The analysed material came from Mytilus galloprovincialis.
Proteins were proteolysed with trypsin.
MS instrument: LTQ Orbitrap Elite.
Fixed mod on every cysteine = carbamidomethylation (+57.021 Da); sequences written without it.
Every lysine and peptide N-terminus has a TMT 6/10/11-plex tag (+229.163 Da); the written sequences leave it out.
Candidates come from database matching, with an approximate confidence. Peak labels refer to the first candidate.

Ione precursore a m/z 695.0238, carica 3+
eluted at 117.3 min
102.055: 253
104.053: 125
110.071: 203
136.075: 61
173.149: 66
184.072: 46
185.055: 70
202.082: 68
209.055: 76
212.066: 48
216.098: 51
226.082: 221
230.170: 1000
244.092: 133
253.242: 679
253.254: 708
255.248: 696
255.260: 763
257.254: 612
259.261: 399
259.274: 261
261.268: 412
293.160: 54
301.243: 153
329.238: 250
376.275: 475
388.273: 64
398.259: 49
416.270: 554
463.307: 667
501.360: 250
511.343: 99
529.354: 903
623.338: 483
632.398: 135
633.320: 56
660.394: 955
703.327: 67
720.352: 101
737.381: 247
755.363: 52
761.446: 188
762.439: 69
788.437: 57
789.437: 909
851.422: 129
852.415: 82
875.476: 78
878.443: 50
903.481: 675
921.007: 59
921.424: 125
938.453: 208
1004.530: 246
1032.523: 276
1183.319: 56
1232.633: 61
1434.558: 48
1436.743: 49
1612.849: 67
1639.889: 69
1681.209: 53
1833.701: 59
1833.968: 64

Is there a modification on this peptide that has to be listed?
No modifications to list.

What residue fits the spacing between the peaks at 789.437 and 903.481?
With a residue mass of 114.043, asparagine (N) matches the gap of 114.044.

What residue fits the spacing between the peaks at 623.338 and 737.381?
The two peaks differ by 114.043; this matches asparagine (N), residue mass 114.043.

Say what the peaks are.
{"376.275": "y1 +K", "463.307": "y2 +S", "623.338": "y3 +C", "737.381": "y4 +N", "851.422": "y5 +N", "938.453": "y6 +S", "329.238": "b1 +V", "416.270": "b2 +S", "529.354": "b3 +I", "660.394": "b4 +M", "789.437": "b5 +E", "903.481": "b6 +N", "1032.523": "b7 +E", "1232.633": "b9 +LS", "720.352": "y4-NH3", "921.424": "y6-NH3", "703.327": "y10-H2O^2", "398.259": "b2-H2O", "511.343": "b3-H2O", "301.243": "a1", "388.273": "a2", "501.360": "a3", "632.398": "a4", "761.446": "a5", "1004.530": "a7", "184.072": "int SN-H2O", "202.082": "int SN", "216.098": "int EN-CO", "226.082": "int EN-H2O", "244.092": "int EN", "102.055": "Imm-E", "104.053": "Imm-M", "230.170": "intact tag"}

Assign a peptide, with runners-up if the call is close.
VSIMENELSNNCSK
ID confidence: firm, 99%
Not ruled out: n/a

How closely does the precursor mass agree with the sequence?
Taking 695.0237 as the calculated m/z, the error equals +0.2 ppm.

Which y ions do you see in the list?
y1, y2, y3, y4, y5 and y6.

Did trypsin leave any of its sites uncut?
None were missed.

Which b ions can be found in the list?
b1, b2, b3, b4, b5, b6, b7 and b9.